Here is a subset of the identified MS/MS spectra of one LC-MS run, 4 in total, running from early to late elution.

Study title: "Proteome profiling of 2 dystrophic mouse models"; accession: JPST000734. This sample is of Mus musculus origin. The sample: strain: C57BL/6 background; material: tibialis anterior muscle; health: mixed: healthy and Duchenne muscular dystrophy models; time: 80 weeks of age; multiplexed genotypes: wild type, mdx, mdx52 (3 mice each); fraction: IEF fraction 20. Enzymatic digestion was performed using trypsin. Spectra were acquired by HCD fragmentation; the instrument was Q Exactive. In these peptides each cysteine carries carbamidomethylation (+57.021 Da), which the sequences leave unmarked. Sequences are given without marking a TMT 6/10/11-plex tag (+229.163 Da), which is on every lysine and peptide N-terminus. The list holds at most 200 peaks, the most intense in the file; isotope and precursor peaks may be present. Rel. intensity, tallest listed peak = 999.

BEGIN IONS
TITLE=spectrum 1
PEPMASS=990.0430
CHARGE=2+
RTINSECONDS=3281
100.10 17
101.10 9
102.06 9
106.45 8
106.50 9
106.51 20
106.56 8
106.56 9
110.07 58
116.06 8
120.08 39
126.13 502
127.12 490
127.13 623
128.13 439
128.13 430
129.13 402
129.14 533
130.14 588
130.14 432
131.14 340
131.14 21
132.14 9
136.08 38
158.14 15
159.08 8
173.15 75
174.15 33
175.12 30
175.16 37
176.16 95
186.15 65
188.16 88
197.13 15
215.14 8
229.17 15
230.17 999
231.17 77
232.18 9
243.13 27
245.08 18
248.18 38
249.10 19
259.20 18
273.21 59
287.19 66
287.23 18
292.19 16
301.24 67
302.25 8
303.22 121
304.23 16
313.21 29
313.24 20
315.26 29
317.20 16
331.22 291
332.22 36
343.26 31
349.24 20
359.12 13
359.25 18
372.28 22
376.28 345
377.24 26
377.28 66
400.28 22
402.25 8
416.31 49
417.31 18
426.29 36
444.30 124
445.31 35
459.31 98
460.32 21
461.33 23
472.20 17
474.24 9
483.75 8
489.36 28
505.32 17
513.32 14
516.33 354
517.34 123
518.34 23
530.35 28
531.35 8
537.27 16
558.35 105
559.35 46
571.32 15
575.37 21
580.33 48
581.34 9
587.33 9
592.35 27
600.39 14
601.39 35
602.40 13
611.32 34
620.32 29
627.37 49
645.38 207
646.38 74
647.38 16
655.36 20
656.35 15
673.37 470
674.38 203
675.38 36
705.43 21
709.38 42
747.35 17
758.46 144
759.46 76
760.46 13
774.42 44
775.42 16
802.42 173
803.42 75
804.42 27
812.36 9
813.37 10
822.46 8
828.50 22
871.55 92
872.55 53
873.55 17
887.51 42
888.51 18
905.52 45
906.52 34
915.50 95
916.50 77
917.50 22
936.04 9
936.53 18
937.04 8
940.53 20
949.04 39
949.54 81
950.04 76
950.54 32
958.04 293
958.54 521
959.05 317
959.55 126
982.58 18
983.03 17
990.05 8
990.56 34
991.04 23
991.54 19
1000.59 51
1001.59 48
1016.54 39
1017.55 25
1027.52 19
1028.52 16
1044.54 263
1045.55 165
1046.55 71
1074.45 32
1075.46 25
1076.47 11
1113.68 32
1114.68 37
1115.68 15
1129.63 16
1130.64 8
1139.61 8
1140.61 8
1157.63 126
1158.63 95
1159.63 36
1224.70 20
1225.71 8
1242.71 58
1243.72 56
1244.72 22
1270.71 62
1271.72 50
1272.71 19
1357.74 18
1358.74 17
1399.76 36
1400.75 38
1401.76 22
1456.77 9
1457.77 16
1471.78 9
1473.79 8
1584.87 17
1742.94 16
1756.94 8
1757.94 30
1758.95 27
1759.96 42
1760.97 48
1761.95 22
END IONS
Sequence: TLNDELEIIEGM(+15.99)K
Assignment confidence: 99%
Molecular formula: C80[13C]8H149N17[15N]2O29S
Share of listed intensity explained: 83%
Cleavages seen: 12 of 12
Taxon: Mus musculus
Peak labels: imm. E (102.06), reporter ion (126.13), reporter ion (127.12), reporter ion (127.13), reporter ion (128.13), reporter ion (128.13), reporter ion (129.13), reporter ion (129.14), reporter ion (130.14), reporter ion (130.14), reporter ion (131.14), reporter ion (131.14), reporter ion+i (132.14), tag ion (230.17), tag ion+i (231.17), tag ion+2i (232.18), a1 (303.22), a1+i (304.23), b1 (331.22), b1+i (332.22), internal NDE (359.12), y1-NH3 (359.25), y1 (376.28), y1+i (377.28), a2 (416.31), a2+i (417.31), b2-H2O (426.29), b2 (444.30), b2+i (445.31), y2-CH4SO (459.31), y2-CH4SO+i (460.32), internal LNDE (472.20), y3-CH4SO (516.33), y3-CH4SO+i (517.34), y3-CH4SO+2i (518.34), a3 (530.35), a3+i (531.35), b3 (558.35), b3+i (559.35), y3 (580.33), y3+i (581.34), a4 (645.38), a4+i (646.38), a4+2i (647.38), b4-H2O (655.36), b4-NH3 (656.35), b4 (673.37), b4+i (674.38), b4+2i (675.38), y4 (709.38), y5-CH4SO (758.46), y5-CH4SO+i (759.46), y5-CH4SO+2i (760.46), a5 (774.42), a5+i (775.42), b5 (802.42), b5+i (803.42), b5+2i (804.42), y5 (822.46), y6-CH4SO (871.55), y6-CH4SO+i (872.55), y6-CH4SO+2i (873.55), a6 (887.51), a6+i (888.51), b6 (915.50), b6+i (916.50), b6+2i (917.50), parent-CH4SO(2+) (958.04), parent-CH4SO(2+)+i (958.54), parent-CH4SO(2+)+2i (959.05), parent-CH4SO(2+)+3i (959.55), parent(2+) (990.05), y7-CH4SO (1000.59), y7-CH4SO+i (1001.59), a7 (1016.54), a7+i (1017.55), b7-NH3 (1027.52), b7-NH3+i (1028.52), b7 (1044.54), b7+i (1045.55), b7+2i (1046.55), a8 (1129.63), a8+i (1130.64), b8-H2O (1139.61), b8-H2O+i (1140.61), b8 (1157.63), b8+i (1158.63), b8+2i (1159.63), a9 (1242.71), a9+i (1243.72), a9+2i (1244.72), b9 (1270.71), b9+i (1271.72), b9+2i (1272.71), y10-CH4SO (1357.74), y10-CH4SO+i (1358.74), b10 (1399.76), b11 (1456.77), y11-CH4SO (1471.78), y12-CH4SO (1584.87)

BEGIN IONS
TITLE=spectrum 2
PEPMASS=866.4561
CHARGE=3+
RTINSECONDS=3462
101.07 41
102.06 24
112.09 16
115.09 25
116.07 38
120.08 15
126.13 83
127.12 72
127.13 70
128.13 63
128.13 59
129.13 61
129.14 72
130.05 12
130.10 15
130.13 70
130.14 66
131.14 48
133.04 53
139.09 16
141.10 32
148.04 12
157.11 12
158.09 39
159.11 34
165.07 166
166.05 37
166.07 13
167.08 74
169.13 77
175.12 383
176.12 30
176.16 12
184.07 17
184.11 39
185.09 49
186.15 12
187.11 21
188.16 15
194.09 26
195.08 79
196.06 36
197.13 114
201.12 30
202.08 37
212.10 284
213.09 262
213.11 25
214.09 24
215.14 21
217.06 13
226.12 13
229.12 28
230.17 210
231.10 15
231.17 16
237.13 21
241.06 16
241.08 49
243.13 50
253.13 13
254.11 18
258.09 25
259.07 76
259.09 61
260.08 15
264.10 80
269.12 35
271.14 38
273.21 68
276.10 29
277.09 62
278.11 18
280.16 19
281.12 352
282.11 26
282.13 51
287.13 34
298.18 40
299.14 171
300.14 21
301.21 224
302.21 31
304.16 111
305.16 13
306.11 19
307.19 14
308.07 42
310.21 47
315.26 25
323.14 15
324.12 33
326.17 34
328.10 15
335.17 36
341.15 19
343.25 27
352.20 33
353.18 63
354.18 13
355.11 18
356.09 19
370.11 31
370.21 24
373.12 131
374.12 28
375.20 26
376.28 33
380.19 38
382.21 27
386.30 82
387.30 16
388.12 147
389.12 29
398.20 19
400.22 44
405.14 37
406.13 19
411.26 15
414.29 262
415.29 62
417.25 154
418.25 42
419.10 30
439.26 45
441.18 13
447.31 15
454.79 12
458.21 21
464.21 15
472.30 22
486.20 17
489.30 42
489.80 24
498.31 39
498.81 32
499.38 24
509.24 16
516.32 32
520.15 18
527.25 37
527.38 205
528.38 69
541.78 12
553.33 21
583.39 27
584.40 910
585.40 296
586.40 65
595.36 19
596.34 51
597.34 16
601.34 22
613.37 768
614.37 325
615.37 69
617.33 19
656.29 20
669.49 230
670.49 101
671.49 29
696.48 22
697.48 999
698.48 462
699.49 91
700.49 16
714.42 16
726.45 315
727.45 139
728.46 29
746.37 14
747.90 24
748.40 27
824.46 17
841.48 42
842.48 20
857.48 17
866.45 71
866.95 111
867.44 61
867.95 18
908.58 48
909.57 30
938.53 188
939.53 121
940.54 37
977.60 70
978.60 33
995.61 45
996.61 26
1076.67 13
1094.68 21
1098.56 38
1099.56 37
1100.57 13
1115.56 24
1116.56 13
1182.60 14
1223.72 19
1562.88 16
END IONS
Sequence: AILGLPNSVEEM(+15.99)CPDIPVLER
Assignment confidence: 99%
Molecular formula: C110[13C]4H190N27[15N]O36S2
Share of listed intensity explained: 82%
Cleavages seen: 18 of 20
Taxon: Mus musculus
Peak labels: imm. E (102.06), imm. R-NH3 (112.09), reporter ion (126.13), reporter ion (127.12), reporter ion (127.13), reporter ion (128.13), reporter ion (128.13), reporter ion (129.13), reporter ion (129.14), reporter ion (130.13), reporter ion (130.14), reporter ion (131.14), imm. C(cam) (133.04), y1-H2O (157.11), y1-NH3 (158.09), internal SV-CO (159.11), internal PV-CO (169.13), y1 (175.12), y1+i (176.12), internal NS-H2O (184.07), internal PN-CO (184.11), internal PD-CO (185.09), internal SV (187.11), internal PV (197.13), internal VE-CO (201.12), internal NS (202.08), internal PN (212.10), internal PD (213.09), internal PN+i (213.11), internal PD+i (214.09), internal LE-CO (215.14), internal VE (229.12), tag ion (230.17), internal EE-CO (231.10), tag ion+i (231.17), internal EE-H2O (241.08), internal LE (243.13), internal CP (258.09), internal EM(+15.99)-H2O (259.07), internal EE (259.09), internal EM(+15.99)-H2O+i (260.08), a1 (273.21), internal EM(+15.99) (277.09), internal PNS-H2O (281.12), internal PNS-H2O+i (282.13), y2-NH3 (287.13), internal PNS (299.14), internal PNS+i (300.14), b1 (301.21), b1+i (302.21), y2 (304.16), y2+i (305.16), y5(2+) (307.19), internal M(+15.99)C (308.07), internal IPV (310.21), internal PDI (326.17), internal CPD (373.12), internal CPD+i (374.12), internal GLPN (382.21), a2 (386.30), a2+i (387.30), internal EEM(+15.99)-H2O (388.12), internal EEM(+15.99)-H2O+i (389.12), internal PNSV (398.20), y3-NH3 (400.22), internal EEM(+15.99) (406.13), b2 (414.29), b2+i (415.29), y3 (417.25), y3+i (418.25), internal PVLE (439.26), internal CPDI (486.20), y4-H2O (498.31), a3 (499.38), y4 (516.32), internal M(+15.99)CPD (520.15), internal PNSVE (527.25), b3 (527.38), b3+i (528.38), b4 (584.40), b4+i (585.40), b4+2i (586.40), y5-H2O (595.36), y5-NH3 (596.34), y5-NH3+i (597.34), y5 (613.37), y5+i (614.37), y5+2i (615.37), internal PNSVEE (656.29), a5 (669.49), a5+i (670.49), a5+2i (671.49), b5 (697.48), b5+i (698.48), b5+2i (699.49), b5+3i (700.49), y6 (726.45), y6+i (727.45), y6+2i (728.46), y7 (841.48), y7+i (842.48), b7 (908.58), y8 (938.53), y8+i (939.53), y8+2i (940.54), b8-H2O (977.60), b8-H2O+i (978.60), b8 (995.61), b8+i (996.61), b9-H2O (1076.67), b9 (1094.68), y9 (1098.56), y9+i (1099.56), y9+2i (1100.57), b10 (1223.72)

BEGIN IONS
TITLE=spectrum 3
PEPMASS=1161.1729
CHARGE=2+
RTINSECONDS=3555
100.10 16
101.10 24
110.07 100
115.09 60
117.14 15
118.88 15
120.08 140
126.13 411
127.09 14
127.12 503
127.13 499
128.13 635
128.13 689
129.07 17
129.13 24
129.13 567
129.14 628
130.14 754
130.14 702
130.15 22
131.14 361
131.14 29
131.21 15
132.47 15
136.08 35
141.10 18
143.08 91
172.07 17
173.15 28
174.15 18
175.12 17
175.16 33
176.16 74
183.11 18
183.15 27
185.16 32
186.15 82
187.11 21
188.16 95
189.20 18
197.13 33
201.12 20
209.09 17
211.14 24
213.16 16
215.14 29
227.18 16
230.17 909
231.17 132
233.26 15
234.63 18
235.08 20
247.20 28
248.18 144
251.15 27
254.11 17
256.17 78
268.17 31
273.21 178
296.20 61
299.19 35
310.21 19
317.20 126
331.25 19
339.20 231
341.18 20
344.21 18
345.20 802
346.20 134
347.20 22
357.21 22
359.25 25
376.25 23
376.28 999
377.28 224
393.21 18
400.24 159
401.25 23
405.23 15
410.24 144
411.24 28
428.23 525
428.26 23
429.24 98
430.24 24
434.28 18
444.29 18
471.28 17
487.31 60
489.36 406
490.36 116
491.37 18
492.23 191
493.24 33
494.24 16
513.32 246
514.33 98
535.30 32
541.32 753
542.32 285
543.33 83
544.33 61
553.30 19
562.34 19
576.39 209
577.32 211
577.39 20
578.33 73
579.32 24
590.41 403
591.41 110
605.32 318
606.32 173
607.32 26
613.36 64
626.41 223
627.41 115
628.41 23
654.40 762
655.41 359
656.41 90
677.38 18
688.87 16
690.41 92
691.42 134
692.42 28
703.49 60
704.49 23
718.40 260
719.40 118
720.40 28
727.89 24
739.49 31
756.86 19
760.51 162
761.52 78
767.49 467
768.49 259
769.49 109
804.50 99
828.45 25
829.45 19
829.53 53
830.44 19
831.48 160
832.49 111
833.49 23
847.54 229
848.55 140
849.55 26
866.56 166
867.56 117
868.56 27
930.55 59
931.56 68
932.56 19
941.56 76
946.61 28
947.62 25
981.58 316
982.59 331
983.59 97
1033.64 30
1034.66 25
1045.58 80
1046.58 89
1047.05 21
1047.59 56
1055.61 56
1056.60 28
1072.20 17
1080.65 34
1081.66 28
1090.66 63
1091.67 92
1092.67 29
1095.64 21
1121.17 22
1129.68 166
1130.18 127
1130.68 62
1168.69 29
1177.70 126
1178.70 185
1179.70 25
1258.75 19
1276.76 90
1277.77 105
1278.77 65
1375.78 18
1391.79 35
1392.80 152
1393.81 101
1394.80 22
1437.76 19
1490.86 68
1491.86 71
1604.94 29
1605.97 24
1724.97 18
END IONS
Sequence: DM(+15.99)LILVDVSGSVSGLTLK
Assignment confidence: 99%
Molecular formula: C97[13C]8H183N21[15N]2O32S
Share of listed intensity explained: 77%
Cleavages seen: 17 of 17
Taxon: Mus musculus
Peak labels: reporter ion (126.13), reporter ion (127.12), reporter ion (127.13), reporter ion (128.13), reporter ion (128.13), reporter ion (129.13), reporter ion (129.13), reporter ion (129.14), reporter ion (130.14), reporter ion (130.14), reporter ion (130.15), reporter ion (131.14), reporter ion (131.14), tag ion (230.17), tag ion+i (231.17), a1 (317.20), b1 (345.20), b1+i (346.20), b1+2i (347.20), internal VSGL (357.21), y1-NH3 (359.25), y1 (376.28), y1+i (377.28), b2-CH4SO (428.23), b2-CH4SO+i (429.24), b2-CH4SO+2i (430.24), y2 (489.36), y2+i (490.36), y2+2i (491.37), b2 (492.23), b2+i (493.24), b2+2i (494.24), b3-CH4SO (541.32), b3-CH4SO+i (542.32), b3-CH4SO+2i (543.33), b3-CH4SO+3i (544.33), a3 (577.32), a3+i (578.33), y3 (590.41), y3+i (591.41), b3 (605.32), b3+i (606.32), b3+2i (607.32), b4-CH4SO (654.40), b4-CH4SO+i (655.41), b4-CH4SO+2i (656.41), a4 (690.41), y4 (703.49), y4+i (704.49), b4 (718.40), b4+i (719.40), b4+2i (720.40), y5 (760.51), y5+i (761.52), b5-CH4SO (767.49), b5-CH4SO+i (768.49), b5-CH4SO+2i (769.49), y6-H2O (829.53), b5 (831.48), b5+i (832.49), b5+2i (833.49), y6 (847.54), y6+i (848.55), y6+2i (849.55), b6-CH4SO (866.56), b6-CH4SO+i (867.56), b6-CH4SO+2i (868.56), b6 (930.55), b6+i (931.56), b6+2i (932.56), y7 (946.61), y7+i (947.62), b7-CH4SO (981.58), b7-CH4SO+i (982.59), b7-CH4SO+2i (983.59), y8 (1033.64), b7 (1045.58), b7+i (1046.58), b7+2i (1047.59), b8-CH4SO (1080.65), b8-CH4SO+i (1081.66), y9 (1090.66), y10 (1177.70), y11-H2O (1258.75), y11 (1276.76), y11+i (1277.77), y11+2i (1278.77), y12 (1391.79), y13 (1490.86), y13+i (1491.86)

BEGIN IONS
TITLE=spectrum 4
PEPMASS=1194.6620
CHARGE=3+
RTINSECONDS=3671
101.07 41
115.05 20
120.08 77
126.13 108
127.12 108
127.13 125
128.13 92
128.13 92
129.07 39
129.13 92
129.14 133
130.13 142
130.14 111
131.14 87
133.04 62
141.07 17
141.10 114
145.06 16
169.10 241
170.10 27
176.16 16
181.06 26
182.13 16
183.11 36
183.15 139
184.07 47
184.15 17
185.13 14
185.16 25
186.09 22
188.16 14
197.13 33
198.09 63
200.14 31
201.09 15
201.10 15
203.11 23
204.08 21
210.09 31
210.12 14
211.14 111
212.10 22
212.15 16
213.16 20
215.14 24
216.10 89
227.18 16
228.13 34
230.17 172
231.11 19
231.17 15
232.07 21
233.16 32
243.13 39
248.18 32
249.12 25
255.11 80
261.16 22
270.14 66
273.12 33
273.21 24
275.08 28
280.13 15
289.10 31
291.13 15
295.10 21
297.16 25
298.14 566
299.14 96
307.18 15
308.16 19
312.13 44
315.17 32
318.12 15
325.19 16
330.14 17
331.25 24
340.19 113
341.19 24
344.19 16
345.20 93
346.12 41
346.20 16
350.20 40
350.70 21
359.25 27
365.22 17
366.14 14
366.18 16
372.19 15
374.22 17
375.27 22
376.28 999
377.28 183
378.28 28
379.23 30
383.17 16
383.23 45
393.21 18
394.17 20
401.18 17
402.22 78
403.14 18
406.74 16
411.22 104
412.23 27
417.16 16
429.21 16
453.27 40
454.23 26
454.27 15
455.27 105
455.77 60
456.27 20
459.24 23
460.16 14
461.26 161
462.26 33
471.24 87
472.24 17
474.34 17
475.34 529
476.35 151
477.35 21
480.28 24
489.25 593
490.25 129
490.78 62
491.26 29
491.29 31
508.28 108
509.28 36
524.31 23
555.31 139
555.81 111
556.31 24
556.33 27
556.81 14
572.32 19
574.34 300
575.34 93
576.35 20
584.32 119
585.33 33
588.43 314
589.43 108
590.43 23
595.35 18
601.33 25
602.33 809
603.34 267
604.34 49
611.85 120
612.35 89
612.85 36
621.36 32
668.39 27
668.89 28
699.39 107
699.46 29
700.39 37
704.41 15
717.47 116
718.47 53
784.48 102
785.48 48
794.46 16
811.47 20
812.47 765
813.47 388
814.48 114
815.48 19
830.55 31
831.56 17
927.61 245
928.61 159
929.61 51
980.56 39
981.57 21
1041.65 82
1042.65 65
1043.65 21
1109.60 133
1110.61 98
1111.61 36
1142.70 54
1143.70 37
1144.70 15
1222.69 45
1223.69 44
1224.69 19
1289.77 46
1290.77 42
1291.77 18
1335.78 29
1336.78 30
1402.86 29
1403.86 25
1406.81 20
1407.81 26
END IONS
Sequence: DGSIPLPAEILAGGCAGGSQVIFTNPLEIVK
Assignment confidence: 99%
Molecular formula: C155[13C]8H267N37[15N]2O48S
Share of listed intensity explained: 87%
Cleavages seen: 21 of 30
Taxon: Mus musculus
Peak labels: imm. Q (101.07), internal GG (115.05), imm. F (120.08), reporter ion (126.13), reporter ion (127.12), reporter ion (127.13), reporter ion (128.13), reporter ion (128.13), internal AG (129.07), reporter ion (129.13), reporter ion (129.14), reporter ion (130.13), reporter ion (130.14), reporter ion (131.14), imm. C(cam) (133.04), internal PA-CO (141.10), internal GS (145.06), internal PA (169.10), internal PA+i (170.10), internal IP-CO (183.15), internal IP-CO+i (184.15), internal LA (185.13), internal VI-CO (185.16), internal AGG (186.09), internal SQ-H2O (198.09), internal QV-CO (200.14), internal AE (201.09), internal CA-CO (204.08), internal IP (211.14), internal NP (212.10), internal IP+i (212.15), internal VI (213.16), internal EI-CO (215.14), internal SQ (216.10), internal IL (227.18), internal QV (228.13), tag ion (230.17), internal FT-H2O (231.11), tag ion+i (231.17), internal CA (232.07), internal IF-CO (233.16), internal EI (243.13), internal FT (249.12), internal GSQ-H2O (255.11), internal IF (261.16), internal GSQ (273.12), internal GGC (275.08), internal PAE-H2O (280.13), internal GCA (289.10), internal SQV-H2O (297.16), internal PAE (298.14), internal PAE+i (299.14), internal SQV (315.17), internal NPL (325.19), internal GGSQ (330.14), internal PLE (340.19), internal PLE+i (341.19), b1 (345.20), internal AGGC (346.12), b1+i (346.20), y1-NH3 (359.25), internal GSQV (372.19), a2 (374.22), y1 (376.28), y1+i (377.28), y1+2i (378.28), internal PLPA (379.23), b2 (402.22), internal LPAE (411.22), internal LPAE+i (412.23), internal PLEI (453.27), internal NPLE (454.23), internal PLEI+i (454.27), a3 (461.26), a3+i (462.26), b3-H2O (471.24), b3-H2O+i (472.24), y2 (475.34), y2+i (476.35), y2+2i (477.35), b3 (489.25), b3+i (490.25), b3+2i (491.26), internal PLPAE (508.28), internal PLPAE+i (509.28), internal PAEIL (524.31), a4 (574.34), a4+i (575.34), a4+2i (576.35), b4-H2O (584.32), b4-H2O+i (585.33), y3 (588.43), y3+i (589.43), y3+2i (590.43), internal PAEILA (595.35), b4 (602.33), b4+i (603.34), b4+2i (604.34), internal PLPAEI (621.36), b5 (699.39), y4-H2O (699.46), b5+i (700.39), y4 (717.47), y4+i (718.47), a6 (784.48), a6+i (785.48), b6-H2O (794.46), b6 (812.47), b6+i (813.47), b6+2i (814.48), b6+3i (815.48), y5 (830.55), y5+i (831.56), y6 (927.61), y6+i (928.61), y6+2i (929.61), b8 (980.56), b8+i (981.57), y7 (1041.65), y7+i (1042.65), y7+2i (1043.65), b9 (1109.60), b9+i (1110.61), b9+2i (1111.61), y8 (1142.70), y8+i (1143.70), y8+2i (1144.70), b10 (1222.69), b10+i (1223.69), b10+2i (1224.69), y9 (1289.77), y9+i (1290.77), y9+2i (1291.77), b11 (1335.78), b11+i (1336.78), y10 (1402.86), y10+i (1403.86), b12 (1406.81), b12+i (1407.81)